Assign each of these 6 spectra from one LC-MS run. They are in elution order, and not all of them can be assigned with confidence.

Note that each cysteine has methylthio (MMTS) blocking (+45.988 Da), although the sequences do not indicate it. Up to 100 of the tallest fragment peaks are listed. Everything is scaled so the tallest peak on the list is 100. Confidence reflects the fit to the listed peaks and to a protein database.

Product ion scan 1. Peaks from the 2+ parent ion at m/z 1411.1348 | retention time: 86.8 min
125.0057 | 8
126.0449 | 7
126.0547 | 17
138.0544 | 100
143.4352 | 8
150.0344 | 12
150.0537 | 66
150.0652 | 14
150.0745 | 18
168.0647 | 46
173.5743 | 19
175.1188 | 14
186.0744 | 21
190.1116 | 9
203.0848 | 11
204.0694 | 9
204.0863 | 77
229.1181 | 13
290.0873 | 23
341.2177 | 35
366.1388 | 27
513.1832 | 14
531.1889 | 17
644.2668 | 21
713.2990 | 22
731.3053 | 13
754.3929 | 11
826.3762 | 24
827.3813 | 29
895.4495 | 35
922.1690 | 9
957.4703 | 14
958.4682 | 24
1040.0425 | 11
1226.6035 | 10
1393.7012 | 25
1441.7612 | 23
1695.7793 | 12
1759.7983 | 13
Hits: no reliable match

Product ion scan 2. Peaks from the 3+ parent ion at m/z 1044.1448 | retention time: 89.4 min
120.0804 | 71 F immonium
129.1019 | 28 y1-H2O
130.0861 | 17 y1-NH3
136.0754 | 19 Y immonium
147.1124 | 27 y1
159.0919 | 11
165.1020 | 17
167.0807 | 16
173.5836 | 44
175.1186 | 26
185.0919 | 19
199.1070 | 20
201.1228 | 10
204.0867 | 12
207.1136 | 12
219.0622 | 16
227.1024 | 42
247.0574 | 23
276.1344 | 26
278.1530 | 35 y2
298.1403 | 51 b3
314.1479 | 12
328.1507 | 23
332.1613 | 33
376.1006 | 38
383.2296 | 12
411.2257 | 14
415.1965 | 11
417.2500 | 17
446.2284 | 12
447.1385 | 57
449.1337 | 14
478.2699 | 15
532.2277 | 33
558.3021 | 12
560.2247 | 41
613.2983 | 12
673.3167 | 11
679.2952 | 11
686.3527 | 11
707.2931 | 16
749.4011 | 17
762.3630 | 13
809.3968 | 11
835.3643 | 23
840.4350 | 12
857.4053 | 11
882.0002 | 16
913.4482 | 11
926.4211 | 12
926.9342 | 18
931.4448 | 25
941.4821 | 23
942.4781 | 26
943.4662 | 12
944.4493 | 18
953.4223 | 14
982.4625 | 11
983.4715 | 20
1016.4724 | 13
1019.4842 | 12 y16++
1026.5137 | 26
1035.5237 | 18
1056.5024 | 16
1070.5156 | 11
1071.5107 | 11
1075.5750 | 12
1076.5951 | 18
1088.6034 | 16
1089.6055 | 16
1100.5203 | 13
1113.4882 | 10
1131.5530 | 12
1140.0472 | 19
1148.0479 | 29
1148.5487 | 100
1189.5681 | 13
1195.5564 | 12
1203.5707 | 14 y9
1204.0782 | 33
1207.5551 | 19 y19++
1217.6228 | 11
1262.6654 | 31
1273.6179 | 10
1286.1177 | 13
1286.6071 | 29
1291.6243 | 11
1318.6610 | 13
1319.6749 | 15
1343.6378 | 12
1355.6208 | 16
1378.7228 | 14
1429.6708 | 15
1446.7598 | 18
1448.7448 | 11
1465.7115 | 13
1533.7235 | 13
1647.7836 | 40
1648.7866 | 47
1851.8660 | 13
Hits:
- EAPFGTNCNLTITSRFEQEFLNYMMK - 0.50

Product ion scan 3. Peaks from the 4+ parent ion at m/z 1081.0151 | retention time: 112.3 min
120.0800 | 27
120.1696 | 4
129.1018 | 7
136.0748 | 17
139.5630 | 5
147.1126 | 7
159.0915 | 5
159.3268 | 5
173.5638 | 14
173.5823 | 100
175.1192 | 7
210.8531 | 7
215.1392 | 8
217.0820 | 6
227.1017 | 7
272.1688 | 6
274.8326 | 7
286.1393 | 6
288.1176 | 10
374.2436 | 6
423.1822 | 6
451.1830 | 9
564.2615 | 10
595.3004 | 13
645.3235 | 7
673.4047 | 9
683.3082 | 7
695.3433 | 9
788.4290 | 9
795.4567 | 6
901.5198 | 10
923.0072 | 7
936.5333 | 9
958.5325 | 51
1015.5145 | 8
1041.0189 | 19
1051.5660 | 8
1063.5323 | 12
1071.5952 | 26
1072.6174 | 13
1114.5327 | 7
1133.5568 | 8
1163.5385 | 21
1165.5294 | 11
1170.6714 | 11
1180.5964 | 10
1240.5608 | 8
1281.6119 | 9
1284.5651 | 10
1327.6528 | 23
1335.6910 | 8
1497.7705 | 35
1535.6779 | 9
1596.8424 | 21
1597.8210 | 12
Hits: unidentified

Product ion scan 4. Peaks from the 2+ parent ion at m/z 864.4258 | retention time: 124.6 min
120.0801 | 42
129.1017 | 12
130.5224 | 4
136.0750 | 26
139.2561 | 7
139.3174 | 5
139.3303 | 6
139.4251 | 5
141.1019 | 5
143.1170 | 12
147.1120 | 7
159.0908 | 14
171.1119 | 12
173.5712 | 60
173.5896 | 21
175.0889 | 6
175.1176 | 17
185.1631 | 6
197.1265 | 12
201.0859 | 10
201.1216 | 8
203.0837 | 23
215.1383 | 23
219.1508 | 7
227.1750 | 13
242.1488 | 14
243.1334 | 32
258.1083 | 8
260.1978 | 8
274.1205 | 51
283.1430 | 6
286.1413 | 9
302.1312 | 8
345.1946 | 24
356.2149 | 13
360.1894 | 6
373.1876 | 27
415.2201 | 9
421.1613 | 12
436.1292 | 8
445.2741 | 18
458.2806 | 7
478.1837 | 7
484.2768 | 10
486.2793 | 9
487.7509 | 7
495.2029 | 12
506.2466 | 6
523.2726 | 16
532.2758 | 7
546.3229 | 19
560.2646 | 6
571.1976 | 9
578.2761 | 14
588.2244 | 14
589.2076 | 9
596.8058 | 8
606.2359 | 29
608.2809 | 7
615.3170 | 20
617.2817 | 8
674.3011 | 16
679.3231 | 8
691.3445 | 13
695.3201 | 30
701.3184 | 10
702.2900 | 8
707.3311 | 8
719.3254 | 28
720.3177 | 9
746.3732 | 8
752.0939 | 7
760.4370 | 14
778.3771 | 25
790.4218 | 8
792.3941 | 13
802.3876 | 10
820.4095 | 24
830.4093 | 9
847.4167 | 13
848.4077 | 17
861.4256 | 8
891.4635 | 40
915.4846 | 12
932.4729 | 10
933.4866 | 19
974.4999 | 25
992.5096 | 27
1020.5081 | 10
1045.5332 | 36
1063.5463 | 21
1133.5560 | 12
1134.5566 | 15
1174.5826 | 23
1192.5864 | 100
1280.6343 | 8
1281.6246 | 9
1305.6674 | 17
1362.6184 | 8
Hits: no peptide assigned

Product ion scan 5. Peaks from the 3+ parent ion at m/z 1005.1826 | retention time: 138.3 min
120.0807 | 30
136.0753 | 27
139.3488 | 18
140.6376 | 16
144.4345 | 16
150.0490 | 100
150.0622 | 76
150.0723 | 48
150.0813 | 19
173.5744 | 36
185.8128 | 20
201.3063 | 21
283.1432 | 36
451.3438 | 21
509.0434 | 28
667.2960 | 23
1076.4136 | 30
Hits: not identified

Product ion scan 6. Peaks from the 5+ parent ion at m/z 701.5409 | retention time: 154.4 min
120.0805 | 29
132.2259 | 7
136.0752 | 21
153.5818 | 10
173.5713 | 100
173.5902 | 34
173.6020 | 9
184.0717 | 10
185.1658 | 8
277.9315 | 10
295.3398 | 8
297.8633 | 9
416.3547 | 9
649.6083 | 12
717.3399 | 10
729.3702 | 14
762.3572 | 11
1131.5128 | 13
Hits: no reliable match

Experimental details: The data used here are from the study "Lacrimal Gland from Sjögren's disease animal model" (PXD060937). Sample organism: Mus musculus. Conditions of this sample: material: lacrimal gland; strain: NOR/LtJ (NOD-derived); health: Sjögren's disease model (dry eye); time: 38 weeks of age; extract: urea lysate, S-Trap tryptic digest. Digest: trypsin. The spectra come from Orbitrap Fusion ETD, and fragmentation was by HCD.